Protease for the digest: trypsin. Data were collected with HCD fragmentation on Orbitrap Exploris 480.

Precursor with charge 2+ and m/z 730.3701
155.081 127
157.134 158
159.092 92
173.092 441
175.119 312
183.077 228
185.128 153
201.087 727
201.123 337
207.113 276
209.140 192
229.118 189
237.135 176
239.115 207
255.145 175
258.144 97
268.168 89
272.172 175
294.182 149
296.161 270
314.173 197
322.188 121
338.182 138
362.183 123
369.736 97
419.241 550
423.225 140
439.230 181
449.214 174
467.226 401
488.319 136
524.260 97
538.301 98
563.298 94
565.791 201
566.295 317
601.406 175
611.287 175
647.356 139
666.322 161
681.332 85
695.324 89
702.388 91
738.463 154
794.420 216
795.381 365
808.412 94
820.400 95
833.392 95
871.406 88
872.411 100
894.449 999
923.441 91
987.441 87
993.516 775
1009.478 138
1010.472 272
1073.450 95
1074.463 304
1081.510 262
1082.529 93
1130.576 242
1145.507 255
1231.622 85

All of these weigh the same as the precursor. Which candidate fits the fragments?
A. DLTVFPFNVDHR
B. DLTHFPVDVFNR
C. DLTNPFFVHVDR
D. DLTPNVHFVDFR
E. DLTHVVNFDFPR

Choice E (DLTHVVNFDFPR).

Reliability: 0.99
Ions assigned: 175.12 [y1]; 201.12 [a2]; 209.14 [HV-CO internal]; 229.12 [b2]; 237.14 [HV internal]; 239.12 [TH internal]; 255.15 [y2-NH3]; 272.17 [y2]; 338.18 [THV internal]; 419.24 [y3]; 439.23 [a4]; 449.21 [b4-H2O]; 467.23 [b4]; 538.30 [a5]; 565.79 [y9(2+)]; 566.30 [b5]; 647.36 [b6-H2O]; 681.33 [y5]; 795.38 [y6]; 894.45 [y7]; 993.52 [y8]; 1130.58 [y9]; 1231.62 [y10]